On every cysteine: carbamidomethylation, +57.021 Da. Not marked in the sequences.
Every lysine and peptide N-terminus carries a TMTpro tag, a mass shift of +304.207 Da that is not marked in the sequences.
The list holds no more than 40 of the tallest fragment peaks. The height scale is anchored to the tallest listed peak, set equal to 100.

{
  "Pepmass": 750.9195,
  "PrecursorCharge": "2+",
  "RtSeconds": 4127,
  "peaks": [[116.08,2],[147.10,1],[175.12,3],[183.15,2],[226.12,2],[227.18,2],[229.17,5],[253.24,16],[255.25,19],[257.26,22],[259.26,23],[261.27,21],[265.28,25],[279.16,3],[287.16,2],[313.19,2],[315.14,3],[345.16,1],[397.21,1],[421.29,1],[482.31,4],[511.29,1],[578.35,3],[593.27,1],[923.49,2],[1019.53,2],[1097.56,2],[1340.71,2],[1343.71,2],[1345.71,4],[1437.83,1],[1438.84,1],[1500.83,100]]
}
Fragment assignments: 175.12 (y1 +R), 482.31 (y4 +PLP), 923.49 (y8), 1097.56 (y10 +SS), 578.35 (b3 +VSS), 1019.53 (b7), 1500.83 (p)
Proposed sequence: VSSPQSEPLPR, highly likely, 90%
Matched intensity: 41%
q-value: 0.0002
Observed mass: 1499.824 Da
Stretches of unproven order: P4-E7, P8-P10

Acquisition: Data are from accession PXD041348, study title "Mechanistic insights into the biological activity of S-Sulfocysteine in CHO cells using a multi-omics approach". The analysed material came from Cricetulus griseus. Recorded for this sample: run type: fraction series; strain: CHO-K1 GS; material: cells; extract: tryptic peptides, high pH reversed-phase fraction; fraction: fraction 2. Digestion enzyme: trypsin. Spectra from timsTOF Pro.